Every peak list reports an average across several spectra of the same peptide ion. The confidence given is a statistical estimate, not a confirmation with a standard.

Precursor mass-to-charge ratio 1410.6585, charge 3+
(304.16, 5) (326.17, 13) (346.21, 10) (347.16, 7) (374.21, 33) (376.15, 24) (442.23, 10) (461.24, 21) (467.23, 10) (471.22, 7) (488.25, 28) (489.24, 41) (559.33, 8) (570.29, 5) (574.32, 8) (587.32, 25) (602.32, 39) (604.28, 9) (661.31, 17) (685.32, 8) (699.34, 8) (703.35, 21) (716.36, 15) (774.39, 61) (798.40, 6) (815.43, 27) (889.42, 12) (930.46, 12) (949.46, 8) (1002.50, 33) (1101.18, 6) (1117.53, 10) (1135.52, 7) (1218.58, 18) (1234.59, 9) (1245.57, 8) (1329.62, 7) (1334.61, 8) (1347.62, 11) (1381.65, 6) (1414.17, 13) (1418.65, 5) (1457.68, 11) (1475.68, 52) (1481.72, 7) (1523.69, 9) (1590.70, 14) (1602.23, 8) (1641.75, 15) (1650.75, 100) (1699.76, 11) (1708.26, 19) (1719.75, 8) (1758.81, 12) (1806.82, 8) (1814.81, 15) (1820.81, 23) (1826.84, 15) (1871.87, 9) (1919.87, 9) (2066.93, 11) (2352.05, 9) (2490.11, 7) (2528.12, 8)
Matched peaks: 304.16 y2 +ER, 467.23 y3 +Y, 604.28 y4 +H, 661.31 y5 +G, 774.39 y6 +L, 889.42 y7 +D, 1002.50 y8 +L, 1117.53 y9 +D, 1218.58 y10 +T, 1347.62 y11 +E, 1418.65 y12 +A, 1475.68 y13 +G, 1590.70 y14 +D, 1719.75 y15 +E, 1820.81 y16 +T, 1919.87 y17 +V, 2066.93 y18 +F, 2352.05 y21 +GEV, 1414.17 y25^2+, 1457.68 y26^2+ +S, 1602.23 y29^2+ +GTM, 1650.75 y30^2+ +P, 1708.26 y31^2+ +D, 1334.61 y36^3+, 326.17 b3 +LDP, 489.24 b4 +Y, 602.32 b5 +I, 716.36 b6 +N, 815.43 b7 +V, 930.46 b8 +D, 1329.62 y11-H2O, 1641.75 y30-H2O^2+, 1699.76 y31-NH3^2+, 471.22 b4-H2O, 699.34 b6-NH3, 798.40 b7-NH3, 461.24 a4, 574.32 a5, 346.21 internal-VFV, 374.21 internal-PYI, 376.15 internal-DPY, 442.23 internal-INVD, 488.25 internal-PYIN, 587.32 internal-PYINV
Potential peptides:
1) LDPYINVDPGTMSPIQHGEVFVTEDGAETDLDLGHYER (0.99)
Elemental formula: C185H277N47O65S
Theoretical neutral mass: 4228.9535 Da
Organism: Escherichia coli
Residues the ladder does not order: L1-D2, G10-M12, P14-H17, G18-V20, E37-R38

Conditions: This one is from Escherichia coli. Fragmentation used: HCD.